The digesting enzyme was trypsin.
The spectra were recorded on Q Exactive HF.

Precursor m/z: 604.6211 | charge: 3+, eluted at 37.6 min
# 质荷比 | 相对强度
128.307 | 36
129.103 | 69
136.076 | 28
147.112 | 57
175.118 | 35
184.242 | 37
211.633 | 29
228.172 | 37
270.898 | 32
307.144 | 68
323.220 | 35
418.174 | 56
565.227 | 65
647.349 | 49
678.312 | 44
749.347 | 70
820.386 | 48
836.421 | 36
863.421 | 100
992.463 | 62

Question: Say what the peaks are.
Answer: 129.103 is y1-H2O, 147.112 is y1, 307.144 is y2, 418.174 is y3-H2O, 565.227 is y4, 647.349 is b5, 678.312 is y5, 749.347 is y6, 820.386 is y7, 863.421 is b7, 992.463 is b8

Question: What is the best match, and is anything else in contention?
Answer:
* LTRFESEEAALEEC[Carbamidomethyl]K (0.99)

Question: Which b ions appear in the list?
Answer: b5, b7 and b8.

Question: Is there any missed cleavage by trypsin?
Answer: The enzyme failed to cut after R3, giving a count of 1.

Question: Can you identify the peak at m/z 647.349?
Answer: The signal at m/z 647.349 is annotated b5: the first 5 residues (LTRFE), charge 1+.